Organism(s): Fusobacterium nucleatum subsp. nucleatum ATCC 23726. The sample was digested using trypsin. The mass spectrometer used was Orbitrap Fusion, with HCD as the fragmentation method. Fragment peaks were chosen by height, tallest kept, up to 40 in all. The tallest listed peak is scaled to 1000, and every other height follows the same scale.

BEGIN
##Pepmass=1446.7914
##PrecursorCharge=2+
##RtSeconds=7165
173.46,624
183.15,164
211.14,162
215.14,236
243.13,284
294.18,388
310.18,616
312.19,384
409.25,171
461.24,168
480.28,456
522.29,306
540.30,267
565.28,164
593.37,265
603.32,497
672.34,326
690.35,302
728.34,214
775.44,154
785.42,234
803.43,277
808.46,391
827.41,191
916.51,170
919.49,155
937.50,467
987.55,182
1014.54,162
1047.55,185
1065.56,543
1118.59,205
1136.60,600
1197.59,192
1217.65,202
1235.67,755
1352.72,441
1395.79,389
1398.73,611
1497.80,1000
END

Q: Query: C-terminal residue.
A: Lysine [K].

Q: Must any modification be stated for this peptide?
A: No.

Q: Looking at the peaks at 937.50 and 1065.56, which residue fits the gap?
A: Gap: 128.06 | Match: glutamine (Q) | Residue mass: 128.06

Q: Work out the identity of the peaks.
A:
m/z 1497.80: b13
m/z 1235.67: b11
m/z 310.18: y2
m/z 1398.73: b12
m/z 1136.60: b10
m/z 1065.56: b9
m/z 603.32: internal PLTYQ
m/z 937.50: b8
m/z 480.28: y4
m/z 808.46: b7
m/z 1395.79: y12
m/z 294.18: internal PLT-H2O
m/z 312.19: internal PLT
m/z 690.35: internal PLTYQS
m/z 243.13: b2
m/z 540.30: b5-H2O
m/z 593.37: y5
m/z 215.14: a2
m/z 1118.59: b10-H2O
m/z 1217.65: b11-H2O
m/z 1047.55: b9-H2O
m/z 409.25: y3
m/z 183.15: internal PL-CO
m/z 211.14: internal PL
m/z 919.49: b8-H2O

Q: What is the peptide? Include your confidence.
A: EILTTLHEQAVYVPLTYQSLIAVYK
How sure: very strong
Close rivals: none

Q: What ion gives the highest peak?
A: The peak at m/z 1497.80 is b13: the first 13 residues (EILTTLHEQAVYV), charge 1+.